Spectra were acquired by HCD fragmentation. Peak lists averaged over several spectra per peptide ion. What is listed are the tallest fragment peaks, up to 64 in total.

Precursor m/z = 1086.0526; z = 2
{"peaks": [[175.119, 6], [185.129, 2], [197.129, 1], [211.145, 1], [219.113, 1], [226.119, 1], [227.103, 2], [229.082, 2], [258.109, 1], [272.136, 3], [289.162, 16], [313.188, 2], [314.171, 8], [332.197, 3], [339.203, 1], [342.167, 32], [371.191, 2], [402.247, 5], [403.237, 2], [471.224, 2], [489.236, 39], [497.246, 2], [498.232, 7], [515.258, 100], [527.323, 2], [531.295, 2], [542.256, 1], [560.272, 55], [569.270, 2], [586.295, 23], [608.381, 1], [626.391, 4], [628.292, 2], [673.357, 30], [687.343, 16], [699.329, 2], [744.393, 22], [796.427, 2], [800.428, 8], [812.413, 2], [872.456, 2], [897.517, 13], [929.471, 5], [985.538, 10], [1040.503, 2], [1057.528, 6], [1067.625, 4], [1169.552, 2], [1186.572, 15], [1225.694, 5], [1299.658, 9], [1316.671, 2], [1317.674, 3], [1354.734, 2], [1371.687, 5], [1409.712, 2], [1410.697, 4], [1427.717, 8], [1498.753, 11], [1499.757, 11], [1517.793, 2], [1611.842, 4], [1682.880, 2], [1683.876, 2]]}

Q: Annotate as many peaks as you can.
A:
175.119: y1 +R
289.162: y2 +N
515.258: y4 +PE
586.295: y5 +A
687.343: y6 +T
800.428: y7 +L
929.471: y8 +E
1057.528: y9 +Q
1186.572: y10 +E
1299.658: y11 +I
1427.717: y12 +Q
1498.753: y13 +A
1611.842: y14 +L
1682.880: y15 +A
229.082: b2 +(fo)-EA
342.167: b3 +I
489.236: b4 +F
560.272: b5 +A
673.357: b6 +L
744.393: b7 +A
872.456: b8 +Q
985.538: b9 +I
1371.687: b12 +EQE
272.136: y2-NH3
497.246: y4-H2O
498.232: y4-NH3
569.270: y5-NH3
1040.503: y9-NH3
1169.552: y10-NH3
1409.712: y12-H2O
1410.697: y12-NH3
471.224: b4-H2O
314.171: a3
185.129: int. AI
219.113: int. FA
227.103: int. PE
258.109: int. EQ
313.188: int. LAQ
332.197: int. AIF
371.191: int. QIE
403.237: int. AIFA
1499.757: y13 13C
1683.876: y15 13C

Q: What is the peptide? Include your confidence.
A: (fo)-EAIFALAQIEQELTAPENR
Match probability: 99%

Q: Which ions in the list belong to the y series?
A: y1, y2, y4, y5, y6, y7, y8, y9, y10, y11, y12, y13, y14 and y15.

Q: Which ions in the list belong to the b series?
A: b2, b3, b4, b5, b6, b7, b8, b9 and b12.

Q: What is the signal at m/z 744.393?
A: m/z 744.393, ion b7, the first 7 residues (EAIFALA), charge 1+.